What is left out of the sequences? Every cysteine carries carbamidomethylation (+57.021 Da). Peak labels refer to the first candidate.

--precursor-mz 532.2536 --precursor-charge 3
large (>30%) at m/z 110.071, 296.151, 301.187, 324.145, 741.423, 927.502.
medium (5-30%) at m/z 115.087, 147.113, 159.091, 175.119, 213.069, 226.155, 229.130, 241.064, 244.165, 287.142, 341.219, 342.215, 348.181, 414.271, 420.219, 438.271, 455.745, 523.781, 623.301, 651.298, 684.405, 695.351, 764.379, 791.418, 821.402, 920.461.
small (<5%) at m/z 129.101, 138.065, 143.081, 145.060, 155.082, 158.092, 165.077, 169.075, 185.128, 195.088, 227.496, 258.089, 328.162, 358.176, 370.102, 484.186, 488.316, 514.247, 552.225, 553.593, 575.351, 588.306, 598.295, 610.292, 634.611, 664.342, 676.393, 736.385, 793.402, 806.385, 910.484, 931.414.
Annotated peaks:
ion	m/z
y_1-NH3	158.092
y_1	175.119
y_2-NH3	229.130
b_7++	358.176
y_4	420.219
y_6	664.342
y_7	793.402
b_9	931.414
Call: RLDSEGGSEMLSSAR
ID confidence: good
Modifications: none | Molecular formula: C62H107N21O26S | Intensity explained: 7% | Bond coverage: 5 of 14 | Protein match: ENDOD1 protein (ENDOD1, A7YY77) | Protein's organism: Bos taurus | Precursor neutral mass: 1593.739 Da | Order not fixed by the main ion series: R1-G7, M10-L11, S12-A14
Probably mixed in: HWGGNVLGPK, 2+, precursor 532.79. Ions: y_1 147.113, y_2 244.165, y_3 301.187, b_2 324.145, y_4 414.271, b_6 651.298, y_7 684.405, y_8 741.423, b_7 764.379, b_8 821.402, y_9 927.502

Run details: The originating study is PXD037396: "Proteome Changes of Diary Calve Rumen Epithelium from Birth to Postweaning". Taxon: Bos taurus. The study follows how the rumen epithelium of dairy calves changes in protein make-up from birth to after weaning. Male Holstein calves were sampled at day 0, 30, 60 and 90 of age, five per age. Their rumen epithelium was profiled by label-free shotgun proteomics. Conditions of this sample: strain: Holstein; material: rumen epithelium. The proteins were cleaved with trypsin. Which instrument and fragmentation? Q Exactive HF and HCD.